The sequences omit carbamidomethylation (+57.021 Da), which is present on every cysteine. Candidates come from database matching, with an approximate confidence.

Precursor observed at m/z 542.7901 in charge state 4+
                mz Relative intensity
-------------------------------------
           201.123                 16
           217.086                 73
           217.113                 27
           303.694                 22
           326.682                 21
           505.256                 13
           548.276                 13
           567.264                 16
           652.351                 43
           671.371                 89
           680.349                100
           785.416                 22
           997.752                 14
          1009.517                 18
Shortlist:
  HRDTGLISEVFKNPANLEK - 90%
Formula: C95H154N28O30; Monoisotopic mass: 2167.1386 Da; Mass error: -3.3 ppm; Explained intensity: 65%; Cleavages seen: 5 of 18; Measured neutral mass: 2167.131 Da
Annotation:
201.12,int IS
505.26,b9++
567.26,b5
652.35,a6
671.37,y6
680.35,b6
785.42,y7
1009.52,b9

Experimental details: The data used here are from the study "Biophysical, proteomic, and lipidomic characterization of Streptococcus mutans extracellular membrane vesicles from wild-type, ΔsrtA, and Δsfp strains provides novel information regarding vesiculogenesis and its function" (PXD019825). Organism: Streptococcus mutans serotype C. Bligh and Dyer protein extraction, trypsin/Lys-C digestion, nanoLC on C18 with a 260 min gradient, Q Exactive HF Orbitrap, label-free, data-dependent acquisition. Conditions of this sample: material: cytoplasmic membrane; medium: Terleckyj defined medium; genotype: sfp deletion. Protease: trypsin. The data come from Q Exactive HF.